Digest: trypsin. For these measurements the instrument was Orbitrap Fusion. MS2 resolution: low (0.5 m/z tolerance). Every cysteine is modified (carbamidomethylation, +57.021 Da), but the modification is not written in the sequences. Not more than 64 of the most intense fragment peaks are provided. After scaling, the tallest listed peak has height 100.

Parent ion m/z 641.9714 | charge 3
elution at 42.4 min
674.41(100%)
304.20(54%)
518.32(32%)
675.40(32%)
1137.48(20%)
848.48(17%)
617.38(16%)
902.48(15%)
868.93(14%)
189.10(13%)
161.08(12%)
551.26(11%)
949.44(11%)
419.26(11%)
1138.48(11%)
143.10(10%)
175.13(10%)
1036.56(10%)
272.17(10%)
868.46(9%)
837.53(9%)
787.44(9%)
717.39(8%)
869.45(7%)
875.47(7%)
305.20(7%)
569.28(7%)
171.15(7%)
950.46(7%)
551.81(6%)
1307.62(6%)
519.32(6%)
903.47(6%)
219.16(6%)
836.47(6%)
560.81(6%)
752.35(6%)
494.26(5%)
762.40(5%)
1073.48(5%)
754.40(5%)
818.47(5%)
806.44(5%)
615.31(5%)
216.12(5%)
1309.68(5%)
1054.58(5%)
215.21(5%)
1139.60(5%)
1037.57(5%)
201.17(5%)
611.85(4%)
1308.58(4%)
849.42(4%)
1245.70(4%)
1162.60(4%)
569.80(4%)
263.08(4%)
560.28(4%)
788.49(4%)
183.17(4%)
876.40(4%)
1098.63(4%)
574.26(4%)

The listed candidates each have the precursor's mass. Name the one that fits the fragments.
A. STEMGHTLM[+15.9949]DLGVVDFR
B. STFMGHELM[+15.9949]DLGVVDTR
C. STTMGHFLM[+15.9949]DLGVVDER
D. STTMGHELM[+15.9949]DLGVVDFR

(C)
Matched ions (b and y): 6 for A, 6 for B, 19 for C and 9 for D.

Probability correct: 0.99
Peak annotations: a2 at 161.08; b2-H2O at 171.15; y1 at 175.13; b2 at 189.10; b3-H2O at 272.17; y2 at 304.20; y3 at 419.26; y4 at 518.32; y4 13C at 519.32; b10-H2O^2 at 560.28; b10^2 at 569.28; b6 at 615.31; y5 at 617.38; y6 at 674.41; y6 13C at 675.40; y13^2 at 752.35; b7 at 762.40; y7 at 787.44; y7 13C at 788.49; y15^2 at 868.46; y8 at 902.48; y8 13C at 903.47; b10 at 1137.48; b10 13C at 1138.48; y10 at 1162.60; b12 at 1307.62; b12 13C at 1308.58; y11 at 1309.68